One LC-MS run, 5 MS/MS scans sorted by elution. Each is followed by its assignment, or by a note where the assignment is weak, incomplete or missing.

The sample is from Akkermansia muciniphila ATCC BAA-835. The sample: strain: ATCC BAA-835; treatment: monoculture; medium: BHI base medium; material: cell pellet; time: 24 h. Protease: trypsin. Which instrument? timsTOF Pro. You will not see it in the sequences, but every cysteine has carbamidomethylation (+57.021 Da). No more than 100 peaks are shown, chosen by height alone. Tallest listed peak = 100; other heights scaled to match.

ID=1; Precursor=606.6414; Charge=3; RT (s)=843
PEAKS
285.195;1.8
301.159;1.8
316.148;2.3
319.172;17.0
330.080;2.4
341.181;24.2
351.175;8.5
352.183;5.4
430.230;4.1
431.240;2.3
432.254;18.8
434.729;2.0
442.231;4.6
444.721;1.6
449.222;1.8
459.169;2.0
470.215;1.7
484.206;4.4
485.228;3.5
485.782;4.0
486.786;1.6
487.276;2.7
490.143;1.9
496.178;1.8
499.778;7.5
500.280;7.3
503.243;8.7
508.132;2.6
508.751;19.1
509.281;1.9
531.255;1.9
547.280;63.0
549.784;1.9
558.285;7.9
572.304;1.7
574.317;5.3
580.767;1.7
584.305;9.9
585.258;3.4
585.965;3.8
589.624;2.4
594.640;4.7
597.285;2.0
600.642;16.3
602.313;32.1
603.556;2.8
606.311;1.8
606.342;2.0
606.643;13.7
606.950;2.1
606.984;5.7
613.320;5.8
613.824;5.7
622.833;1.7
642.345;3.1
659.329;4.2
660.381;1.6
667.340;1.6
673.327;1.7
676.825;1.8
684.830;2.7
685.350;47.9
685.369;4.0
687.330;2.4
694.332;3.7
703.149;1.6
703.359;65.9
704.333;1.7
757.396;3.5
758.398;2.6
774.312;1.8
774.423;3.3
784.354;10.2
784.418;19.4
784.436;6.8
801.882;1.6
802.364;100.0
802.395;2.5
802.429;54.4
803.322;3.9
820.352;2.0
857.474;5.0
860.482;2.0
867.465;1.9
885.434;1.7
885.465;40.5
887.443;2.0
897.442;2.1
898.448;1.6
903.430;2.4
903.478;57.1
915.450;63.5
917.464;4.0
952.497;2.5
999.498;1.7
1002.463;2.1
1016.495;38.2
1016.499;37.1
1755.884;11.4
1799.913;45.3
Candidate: KGTESVTVTLN[-17.0265]GTDISGR (prob. 75%)
Peak identities:
* 802.364 = y8
* 703.359 = b7
* 915.450 = y9
* 547.280 = y5
* 903.478 = b9
* 802.429 = b8
* 685.350 = b7-H2O
* 885.465 = b9-H2O
* 1016.499 = y10
* 602.313 = b6
* 784.418 = b8-H2O
* 508.751 = y10^2
* 432.254 = y4
* 319.172 = y3
* 600.642 = prec-H2O^3
* 606.643 = prec^3
* 784.354 = y8-H2O
* 584.305 = b6-H2O
* 503.243 = b5
* 558.285 = y11^2
* 499.778 = b10-H2O^2
* 500.280 = b10-H2O^2 isotope
* 352.183 = b7^2
* 574.317 = a6
* 485.228 = b5-H2O
* 684.830 = b14-H2O^2
* 316.148 = internal-ESV
* 897.442 = y9-H2O
* 449.222 = y9-H2O^2
* 301.159 = y3-H2O
* 898.448 = y9-H2O isotope

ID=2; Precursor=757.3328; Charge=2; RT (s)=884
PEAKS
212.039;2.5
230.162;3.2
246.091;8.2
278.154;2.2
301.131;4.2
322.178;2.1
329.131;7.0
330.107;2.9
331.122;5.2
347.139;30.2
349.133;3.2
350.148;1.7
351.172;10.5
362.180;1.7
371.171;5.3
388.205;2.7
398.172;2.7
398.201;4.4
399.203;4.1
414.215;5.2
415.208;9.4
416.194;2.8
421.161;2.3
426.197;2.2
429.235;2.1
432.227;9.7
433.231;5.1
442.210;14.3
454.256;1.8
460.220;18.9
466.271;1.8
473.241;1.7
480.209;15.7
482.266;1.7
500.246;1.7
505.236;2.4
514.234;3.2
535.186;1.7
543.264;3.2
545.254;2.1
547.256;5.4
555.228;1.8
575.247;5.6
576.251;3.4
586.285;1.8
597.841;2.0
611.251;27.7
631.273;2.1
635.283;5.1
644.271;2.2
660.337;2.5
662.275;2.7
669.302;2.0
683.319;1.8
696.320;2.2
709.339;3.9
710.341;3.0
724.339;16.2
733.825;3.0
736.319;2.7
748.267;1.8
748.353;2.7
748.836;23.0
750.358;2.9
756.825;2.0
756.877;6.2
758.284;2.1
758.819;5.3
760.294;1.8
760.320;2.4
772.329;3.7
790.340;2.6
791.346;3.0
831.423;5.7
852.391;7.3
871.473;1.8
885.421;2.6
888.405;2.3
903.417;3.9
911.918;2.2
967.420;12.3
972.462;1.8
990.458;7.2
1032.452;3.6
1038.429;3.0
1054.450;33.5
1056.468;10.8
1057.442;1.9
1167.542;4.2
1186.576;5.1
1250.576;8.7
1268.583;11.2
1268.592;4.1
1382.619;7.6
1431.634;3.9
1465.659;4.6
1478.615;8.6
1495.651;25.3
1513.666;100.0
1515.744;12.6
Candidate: MNTISDQIMEGM[+15.9949]K (prob. 98%)
Mods: oxidation on M12
Monoisotopic mass: 1512.6622 Da
Bonds covered: 10 of 12
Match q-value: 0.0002
Cleavage: one end was not made by the enzyme
Order not fixed by the main ion series: G11-K13
Peak identities:
* 1513.666 = prec
* 1054.450 = y9
* 347.139 = b3
* 611.251 = y5
* 748.836 = prec-NH3^2
* 460.220 = b4
* 724.339 = y6
* 480.209 = y4
* 442.210 = b4-H2O
* 967.420 = y8
* 1268.583 = y11
* 351.172 = y3
* 432.227 = a4
* 1250.576 = y11-H2O
* 246.091 = b2
* 1382.619 = y12
* 852.391 = y7
* 990.458 = y9-CH4SO
* 329.131 = b3-H2O
* 547.256 = b5
* 331.122 = internal-SDQ
* 433.231 = a4 isotope
* 1167.542 = y10
* 903.417 = b8
* 772.329 = b7-H2O
* 330.107 = b3-NH3
* 662.275 = b6
* 790.340 = b7
* 885.421 = b8-H2O
* 660.337 = y6-CH4SO
* 644.271 = b6-H2O

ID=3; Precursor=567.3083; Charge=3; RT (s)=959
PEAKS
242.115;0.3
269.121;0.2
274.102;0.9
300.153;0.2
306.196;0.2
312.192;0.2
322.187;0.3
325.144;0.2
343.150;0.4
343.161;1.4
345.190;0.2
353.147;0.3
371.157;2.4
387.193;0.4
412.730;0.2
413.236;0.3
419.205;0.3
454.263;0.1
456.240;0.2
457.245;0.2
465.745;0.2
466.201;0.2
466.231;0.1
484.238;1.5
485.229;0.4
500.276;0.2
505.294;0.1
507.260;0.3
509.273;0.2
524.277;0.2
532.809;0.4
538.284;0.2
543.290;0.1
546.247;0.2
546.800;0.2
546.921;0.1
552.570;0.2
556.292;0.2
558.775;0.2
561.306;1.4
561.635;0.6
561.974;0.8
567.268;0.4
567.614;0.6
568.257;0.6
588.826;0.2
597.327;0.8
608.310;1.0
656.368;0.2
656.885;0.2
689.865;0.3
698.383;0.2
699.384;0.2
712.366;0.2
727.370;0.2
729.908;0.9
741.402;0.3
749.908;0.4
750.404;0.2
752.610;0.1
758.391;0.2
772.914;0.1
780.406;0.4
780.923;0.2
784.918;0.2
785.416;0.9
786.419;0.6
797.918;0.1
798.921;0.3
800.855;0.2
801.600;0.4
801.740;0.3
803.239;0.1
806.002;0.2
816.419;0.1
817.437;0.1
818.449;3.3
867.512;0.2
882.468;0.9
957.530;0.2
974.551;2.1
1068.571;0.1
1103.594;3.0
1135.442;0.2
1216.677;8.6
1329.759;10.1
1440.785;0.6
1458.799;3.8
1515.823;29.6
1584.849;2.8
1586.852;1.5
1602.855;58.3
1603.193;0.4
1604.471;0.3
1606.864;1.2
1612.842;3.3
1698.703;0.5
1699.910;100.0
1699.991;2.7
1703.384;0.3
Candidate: PSGEIIERPITANFR (prob. 99%)
Mods: none
Monoisotopic mass: 1698.9053 Da
Bonds covered: 10 of 14
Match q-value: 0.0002
Order not fixed by the main ion series: P9-I10, T11-N13, F14-R15
Peak identities:
* 1699.910 = prec
* 1602.855 = y14
* 1515.823 = y13
* 1329.759 = y11
* 1216.677 = y10
* 1458.799 = y12
* 818.449 = y7
* 1103.594 = y9
* 1584.849 = y14-H2O
* 371.157 = b4
* 974.551 = y8
* 484.238 = b5
* 561.306 = prec-H2O^3
* 343.161 = a4
* 608.310 = y5
* 882.468 = b8
* 274.102 = internal-SGE
* 729.908 = y12^2
* 597.327 = b6
* 561.974 = prec-H2O^3 2nd isotope
* 1440.785 = y12-H2O
* 561.635 = prec-H2O^3 isotope
* 749.908 = y13-NH3^2
* 242.115 = b3
* 413.236 = internal-GEII
* 419.205 = y3-NH3
* 689.865 = b13^2
* 322.187 = y2
* 353.147 = b4-H2O
* 750.404 = y13-NH3^2 isotope
* 312.192 = internal-PIT
* 957.530 = y8-NH3
* 546.800 = b10^2
* 300.153 = internal-GEI
* 466.231 = b5-H2O
* 543.290 = y9-H2O^2

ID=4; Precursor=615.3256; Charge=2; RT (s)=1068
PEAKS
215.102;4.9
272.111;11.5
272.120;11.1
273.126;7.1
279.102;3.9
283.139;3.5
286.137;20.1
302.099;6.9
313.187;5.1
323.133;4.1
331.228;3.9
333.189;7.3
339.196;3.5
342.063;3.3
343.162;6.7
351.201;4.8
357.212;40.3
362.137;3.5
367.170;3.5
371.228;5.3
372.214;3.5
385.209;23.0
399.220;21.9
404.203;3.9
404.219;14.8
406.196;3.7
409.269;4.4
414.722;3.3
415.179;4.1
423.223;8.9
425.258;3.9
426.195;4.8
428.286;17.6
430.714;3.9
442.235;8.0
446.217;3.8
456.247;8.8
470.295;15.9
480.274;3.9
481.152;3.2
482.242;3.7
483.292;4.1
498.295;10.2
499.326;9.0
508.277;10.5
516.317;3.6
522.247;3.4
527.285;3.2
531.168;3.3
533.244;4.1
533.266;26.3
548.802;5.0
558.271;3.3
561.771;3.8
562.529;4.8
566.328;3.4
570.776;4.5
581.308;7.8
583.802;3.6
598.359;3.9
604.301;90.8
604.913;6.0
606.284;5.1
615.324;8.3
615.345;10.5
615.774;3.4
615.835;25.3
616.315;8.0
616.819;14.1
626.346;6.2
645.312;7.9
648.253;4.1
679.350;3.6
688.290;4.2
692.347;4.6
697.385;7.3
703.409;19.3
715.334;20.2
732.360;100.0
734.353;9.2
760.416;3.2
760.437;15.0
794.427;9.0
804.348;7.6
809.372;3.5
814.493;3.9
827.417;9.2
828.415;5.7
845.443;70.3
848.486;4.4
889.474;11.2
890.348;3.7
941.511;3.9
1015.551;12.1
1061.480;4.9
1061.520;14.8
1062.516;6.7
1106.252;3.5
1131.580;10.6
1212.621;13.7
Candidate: VDGLLQAEAASR (prob. 99%)
Mods: none
Monoisotopic mass: 1228.6412 Da
Bonds covered: 8 of 11
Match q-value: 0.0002
Cleavage: one end was not made by the enzyme
Order not fixed by the main ion series: V1-D2, A10-R12
Peak identities:
* 732.360 = y7
* 604.301 = y6
* 845.443 = y8
* 357.212 = a4
* 533.266 = y5
* 385.209 = b4
* 399.220 = internal-DGLL
* 715.334 = y7-NH3
* 286.137 = internal-DGL
* 470.295 = a5
* 404.219 = y4
* 1015.551 = y10
* 272.120 = b3
* 508.277 = y10^2
* 498.295 = b5
* 423.223 = y8^2
* 615.324 = prec^2
* 333.189 = y3
* 697.385 = b7
* 343.162 = internal-AEAA
* 626.346 = b6
* 313.187 = internal-LQA
* 215.102 = b2
* 941.511 = y9-NH3
* 480.274 = b5-H2O

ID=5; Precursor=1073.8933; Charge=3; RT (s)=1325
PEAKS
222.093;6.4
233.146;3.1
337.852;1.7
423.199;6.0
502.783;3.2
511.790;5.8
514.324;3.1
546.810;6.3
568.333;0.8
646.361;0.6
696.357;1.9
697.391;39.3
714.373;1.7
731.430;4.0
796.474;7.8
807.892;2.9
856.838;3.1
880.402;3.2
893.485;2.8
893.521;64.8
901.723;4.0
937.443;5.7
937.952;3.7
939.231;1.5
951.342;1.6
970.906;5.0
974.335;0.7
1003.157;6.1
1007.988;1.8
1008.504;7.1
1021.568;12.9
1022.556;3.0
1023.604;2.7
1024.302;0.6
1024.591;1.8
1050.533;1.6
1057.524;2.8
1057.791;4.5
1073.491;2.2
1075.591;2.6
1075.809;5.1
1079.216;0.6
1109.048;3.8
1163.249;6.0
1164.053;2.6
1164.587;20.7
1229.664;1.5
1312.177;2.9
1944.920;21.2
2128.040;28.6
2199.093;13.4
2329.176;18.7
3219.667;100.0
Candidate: ATLN[+0.9840]GTTHEATTPTGAAYIAALAQPVPSPLAGR (prob. 40%)
Peak identities:
* 3219.667 = prec
* 893.521 = y9
* 697.391 = y7
* 2128.040 = b22
* 2199.093 = b23
* 1021.568 = y10
* 796.474 = y8
* 546.810 = y11^2
* 502.783 = y10-NH3^2
* 880.402 = b18^2
* 1075.591 = y11-NH3
* 1164.053 = b24^2
* 1007.988 = b21^2